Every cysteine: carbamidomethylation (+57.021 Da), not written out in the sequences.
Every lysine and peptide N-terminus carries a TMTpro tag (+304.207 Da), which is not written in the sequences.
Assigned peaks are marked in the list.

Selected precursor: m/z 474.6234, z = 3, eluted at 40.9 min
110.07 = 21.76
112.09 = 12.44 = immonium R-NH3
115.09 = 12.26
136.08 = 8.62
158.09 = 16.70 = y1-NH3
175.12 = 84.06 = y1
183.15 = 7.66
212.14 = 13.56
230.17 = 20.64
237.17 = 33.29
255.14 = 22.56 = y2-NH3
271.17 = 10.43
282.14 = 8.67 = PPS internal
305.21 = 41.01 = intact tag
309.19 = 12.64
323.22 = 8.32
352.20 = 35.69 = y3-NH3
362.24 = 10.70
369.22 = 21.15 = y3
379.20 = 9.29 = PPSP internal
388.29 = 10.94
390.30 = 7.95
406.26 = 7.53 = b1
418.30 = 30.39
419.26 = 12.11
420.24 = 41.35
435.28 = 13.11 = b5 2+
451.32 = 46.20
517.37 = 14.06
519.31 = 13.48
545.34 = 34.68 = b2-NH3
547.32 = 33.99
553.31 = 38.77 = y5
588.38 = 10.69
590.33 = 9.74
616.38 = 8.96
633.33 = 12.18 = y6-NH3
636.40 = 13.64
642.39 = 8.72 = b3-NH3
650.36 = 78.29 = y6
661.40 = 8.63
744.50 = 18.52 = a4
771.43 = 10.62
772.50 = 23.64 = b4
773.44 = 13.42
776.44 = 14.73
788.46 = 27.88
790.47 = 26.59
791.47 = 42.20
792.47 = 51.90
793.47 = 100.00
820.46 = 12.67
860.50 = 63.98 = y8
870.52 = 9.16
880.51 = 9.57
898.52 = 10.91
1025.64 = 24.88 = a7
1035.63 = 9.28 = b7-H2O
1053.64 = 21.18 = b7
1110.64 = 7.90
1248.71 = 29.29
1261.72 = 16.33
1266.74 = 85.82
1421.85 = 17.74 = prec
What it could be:
1. TRPLPPSPPR [0.99]
Molecular formula: C58[13C]7H109N17[15N]2O16
Monoisotopic mass: 1420.8475 Da
Mass error: +0.6 ppm
Backbone bonds with an ion: 6 of 9
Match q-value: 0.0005
Source protein: Fibronectin type III domain-containing protein 3B (Fndc3b, Q6NWW9)
Protein positions: 957-966
Species: Mus musculus
Residues whose order the peaks leave open: P3-L4, P6-S7

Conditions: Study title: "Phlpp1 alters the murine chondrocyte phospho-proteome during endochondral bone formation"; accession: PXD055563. Source organism: Mus musculus. Recorded for this sample: material: chondrocytes; extract: total protein (unenriched); fraction: 02. Enzyme: trypsin. MS/MS acquired on Orbitrap Fusion Lumos.